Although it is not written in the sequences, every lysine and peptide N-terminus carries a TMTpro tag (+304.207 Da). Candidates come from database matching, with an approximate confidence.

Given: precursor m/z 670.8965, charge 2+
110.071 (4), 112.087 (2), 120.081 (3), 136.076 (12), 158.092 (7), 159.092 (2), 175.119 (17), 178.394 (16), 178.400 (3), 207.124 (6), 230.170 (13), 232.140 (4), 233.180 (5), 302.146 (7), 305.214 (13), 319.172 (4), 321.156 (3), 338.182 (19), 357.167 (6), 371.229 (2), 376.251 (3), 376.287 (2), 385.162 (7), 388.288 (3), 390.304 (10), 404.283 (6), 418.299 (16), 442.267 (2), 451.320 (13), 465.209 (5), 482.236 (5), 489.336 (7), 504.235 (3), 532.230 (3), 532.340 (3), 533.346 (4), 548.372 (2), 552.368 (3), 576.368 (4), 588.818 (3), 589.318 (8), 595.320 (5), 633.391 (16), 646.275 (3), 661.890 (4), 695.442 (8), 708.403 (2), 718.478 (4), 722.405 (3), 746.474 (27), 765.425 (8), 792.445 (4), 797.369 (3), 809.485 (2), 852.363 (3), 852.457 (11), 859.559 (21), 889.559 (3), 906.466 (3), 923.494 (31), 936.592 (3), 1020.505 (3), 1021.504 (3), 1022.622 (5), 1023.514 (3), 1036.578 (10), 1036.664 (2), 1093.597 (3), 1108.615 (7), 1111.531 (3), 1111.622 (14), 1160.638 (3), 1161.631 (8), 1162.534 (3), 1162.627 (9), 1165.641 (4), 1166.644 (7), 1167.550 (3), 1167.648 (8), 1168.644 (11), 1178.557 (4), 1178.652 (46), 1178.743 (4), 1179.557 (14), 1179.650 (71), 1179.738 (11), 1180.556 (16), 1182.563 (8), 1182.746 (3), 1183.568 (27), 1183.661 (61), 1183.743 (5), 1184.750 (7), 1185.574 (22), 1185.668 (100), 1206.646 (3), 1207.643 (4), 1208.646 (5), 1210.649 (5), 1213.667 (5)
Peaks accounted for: y1 +R at 175.119, y2 +G at 232.140, y3 +S at 319.172, y4 +Y at 482.236, y5 +L at 595.320, y6 +L at 708.403, y7 +G at 765.425, y8 +S at 852.457, y9 +A at 923.494, b1 +L at 418.299, b2 +A at 489.336, b3 +S at 576.368, b4 +G at 633.391, b5 +L at 746.474, b6 +L at 859.559, b7 +Y at 1022.622, y1-NH3 at 158.092, y3-NH3 at 302.146, y4-NH3 at 465.209, y9-NH3 at 906.466, a1 at 390.304, a3 at 548.372, a5 at 718.478, precursor-H2O^2+ at 661.890, internal-SGLL at 371.229, imm R-NH3 at 112.087, imm Y at 136.076, cleaved tag at 305.214
Proposed peptide: LASGLLYSGR
Reliability: secure, 99%
PTMs: only the fixed ones | Molecular formula: C54[13C]7H102N14[15N]2O17 | Monoisotopic mass: 1339.7784 Da | Intensity explained: 27% | Bond coverage: 9 of 9 | Taxon: Saccharomyces cerevisiae | Neutral mass: 1339.778 Da | Order taken from the database: none

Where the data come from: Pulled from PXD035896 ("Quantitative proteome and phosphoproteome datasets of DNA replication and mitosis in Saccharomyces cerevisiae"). Species of origin: Saccharomyces cerevisiae. Conditions of this sample: strain: W303; material: cells; genotype: wild type; medium: YEPD (yeast extract, peptone, glucose); method: TMT isobaric labelling. Digestion: trypsin. Fragmentation method: HCD.